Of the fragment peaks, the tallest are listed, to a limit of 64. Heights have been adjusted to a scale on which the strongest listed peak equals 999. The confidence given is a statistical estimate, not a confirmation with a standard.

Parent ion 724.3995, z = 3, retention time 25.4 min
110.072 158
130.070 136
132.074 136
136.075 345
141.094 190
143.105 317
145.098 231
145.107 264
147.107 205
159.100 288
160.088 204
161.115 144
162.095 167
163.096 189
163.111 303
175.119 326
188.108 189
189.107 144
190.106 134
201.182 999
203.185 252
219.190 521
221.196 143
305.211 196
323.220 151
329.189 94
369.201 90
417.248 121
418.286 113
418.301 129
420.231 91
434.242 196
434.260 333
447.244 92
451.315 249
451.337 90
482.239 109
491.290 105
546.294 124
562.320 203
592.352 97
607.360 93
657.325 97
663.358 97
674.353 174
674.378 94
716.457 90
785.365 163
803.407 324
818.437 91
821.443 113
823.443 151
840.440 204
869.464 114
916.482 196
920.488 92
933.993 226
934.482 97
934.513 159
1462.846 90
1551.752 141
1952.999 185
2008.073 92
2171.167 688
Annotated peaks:
m/z 175.119: y1
m/z 417.248: y3
m/z 434.260: b1
m/z 546.294: y4
m/z 562.320: b2
m/z 657.325: y5-NH3
m/z 674.353: y5
m/z 803.407: y6
m/z 823.443: b4
m/z 869.464: b9-NH3++
m/z 916.482: y7
m/z 934.513: b10++
m/z 1462.846: y9
Best match: [iTRAQ8plex]-EQFNK[iTRAQ8plex]IEQELER 99%
Molecular formula: C81[13C]14H155N25[15N]2O30 | Precursor mass error: -3.5 ppm | Observed mass: 2170.177 Da

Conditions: Sample species: Arachis hypogaea. Sample details: run type: fraction series; material: shell; extract: high-pH reversed-phase peptide fraction; itraq channels: mixed treatment conditions. Enzymatic digestion was performed using trypsin. Instrument used: TripleTOF 5600.